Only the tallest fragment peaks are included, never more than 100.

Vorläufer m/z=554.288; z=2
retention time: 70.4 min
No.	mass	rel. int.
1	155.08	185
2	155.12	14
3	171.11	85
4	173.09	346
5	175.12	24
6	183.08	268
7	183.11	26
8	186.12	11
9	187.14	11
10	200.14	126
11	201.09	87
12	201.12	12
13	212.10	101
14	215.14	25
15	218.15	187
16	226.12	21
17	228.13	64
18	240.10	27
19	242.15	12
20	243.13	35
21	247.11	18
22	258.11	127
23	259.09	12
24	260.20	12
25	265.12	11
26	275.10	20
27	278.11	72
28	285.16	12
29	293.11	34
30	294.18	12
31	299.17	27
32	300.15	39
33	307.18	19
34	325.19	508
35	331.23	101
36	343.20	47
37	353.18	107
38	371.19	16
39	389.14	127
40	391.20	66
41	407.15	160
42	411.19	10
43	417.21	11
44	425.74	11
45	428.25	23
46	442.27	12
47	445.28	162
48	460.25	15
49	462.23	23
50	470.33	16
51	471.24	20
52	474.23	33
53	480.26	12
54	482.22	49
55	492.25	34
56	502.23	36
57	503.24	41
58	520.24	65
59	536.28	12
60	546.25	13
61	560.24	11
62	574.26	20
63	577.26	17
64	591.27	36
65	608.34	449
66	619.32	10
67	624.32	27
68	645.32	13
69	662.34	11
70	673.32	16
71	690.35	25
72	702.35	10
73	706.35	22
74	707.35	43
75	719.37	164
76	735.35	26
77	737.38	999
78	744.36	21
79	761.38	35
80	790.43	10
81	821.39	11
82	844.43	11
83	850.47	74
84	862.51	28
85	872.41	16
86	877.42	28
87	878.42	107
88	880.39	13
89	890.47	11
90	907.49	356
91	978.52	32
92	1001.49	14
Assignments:
- 218.15: y(2)
- 331.23: y(3)
- 445.28: y(4)
- 608.34: y(5)
- 737.38: y(6)
- 850.47: y(7)
- 425.74: y(7) 2+
- 907.49: y(8)
- 978.52: y(9)
- 201.09: b(2)
- 258.11: b(3)
- 371.19: b(4)
- 200.14: y(2)-H2O
- 201.12: y(2)-NH3
- 428.25: y(4)-NH3
- 719.37: y(6)-H2O
- 890.47: y(8)-NH3
- 183.08: b(2)-H2O
- 240.10: b(3)-H2O
- 353.18: b(4)-H2O
- 482.22: b(5)-H2O
- 872.41: b(8)-H2O
- 173.09: a(2)
- 343.20: a(4)
- 171.11: int. GI
- 215.14: int. IE-CO
- 228.13: int. NL
- 242.15: int. AGI
- 243.13: int. IE
- 265.12: int. EY-CO
- 275.10: int. EY-H2O
- 278.11: int. YN
- 293.11: int. EY
- 299.17: int. NLA
- 300.15: int. GIE
- 389.14: int. EYN-H2O
- 391.20: int. YNL
- 407.15: int. EYN
- 462.23: int. YNLA
- 520.24: int. IEYN
Peptide call: EAGIEYNLAK, 0.99
Elemental formula: C49H78N12O17
Theoretical neutral mass: 1106.5608 Da
Share of listed intensity explained: 72%
Cleavages seen: 8 of 9
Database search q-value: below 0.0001
Protein's organism: Aquifex aeolicus
Precursor neutral mass: 1106.561 Da

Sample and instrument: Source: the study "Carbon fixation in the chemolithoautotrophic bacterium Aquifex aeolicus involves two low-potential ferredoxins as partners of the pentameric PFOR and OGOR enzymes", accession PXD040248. The sample derives from Aquifex aeolicus. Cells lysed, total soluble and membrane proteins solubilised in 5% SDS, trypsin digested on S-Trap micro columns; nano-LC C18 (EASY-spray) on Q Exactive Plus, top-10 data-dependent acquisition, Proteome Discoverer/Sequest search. Digestion: trypsin. MS/MS fragmentation: HCD.